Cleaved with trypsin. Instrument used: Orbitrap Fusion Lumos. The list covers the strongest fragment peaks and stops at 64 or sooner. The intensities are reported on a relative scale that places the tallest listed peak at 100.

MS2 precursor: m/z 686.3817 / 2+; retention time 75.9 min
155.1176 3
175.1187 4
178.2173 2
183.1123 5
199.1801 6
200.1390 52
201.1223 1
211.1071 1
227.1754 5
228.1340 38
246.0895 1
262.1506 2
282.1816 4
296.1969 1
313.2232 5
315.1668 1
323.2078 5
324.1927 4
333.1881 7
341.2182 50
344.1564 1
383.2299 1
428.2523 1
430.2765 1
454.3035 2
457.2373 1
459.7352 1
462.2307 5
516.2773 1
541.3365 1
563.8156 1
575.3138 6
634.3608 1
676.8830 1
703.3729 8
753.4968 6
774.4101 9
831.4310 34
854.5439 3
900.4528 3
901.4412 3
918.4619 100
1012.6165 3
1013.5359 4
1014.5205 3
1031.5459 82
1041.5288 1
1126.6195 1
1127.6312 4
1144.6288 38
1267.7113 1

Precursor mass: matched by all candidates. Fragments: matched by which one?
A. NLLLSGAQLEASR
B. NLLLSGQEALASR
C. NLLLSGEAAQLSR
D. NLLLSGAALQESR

Answer A: NLLLSGAQLEASR. A count of matched b and y ions gives 17 for A, 14 for B, 13 for C and 14 for D.

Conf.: very high
Explained peaks: 175.1187 is y1, 183.1123 is internal LS-H2O, 199.1801 is internal LL-CO, 200.1390 is a2, 201.1223 is internal LS, 211.1071 is b2-NH3, 227.1754 is internal LL, 228.1340 is b2, 262.1506 is y2, 313.2232 is a3, 323.2078 is b3-H2O, 324.1927 is b3-NH3, 333.1881 is y3, 341.2182 is b3, 344.1564 is internal SGAQ, 454.3035 is b4, 459.7352 is y9++, 462.2307 is y4, 516.2773 is y10++, 541.3365 is b5, 563.8156 is y11-H2O++, 575.3138 is y5, 703.3729 is y6, 774.4101 is y7, 831.4310 is y8, 900.4528 is y9-H2O, 901.4412 is y9-NH3, 918.4619 is y9, 1013.5359 is y10-H2O, 1014.5205 is y10-NH3, 1031.5459 is y10, 1126.6195 is y11-H2O, 1144.6288 is y11
Probable second peptide in the scan: MNDGTTPLILAAR [z=2] - 246.0895 is b2, 430.2765 is y4, 753.4968 is y7, 854.5439 is y8, 1012.6165 is y10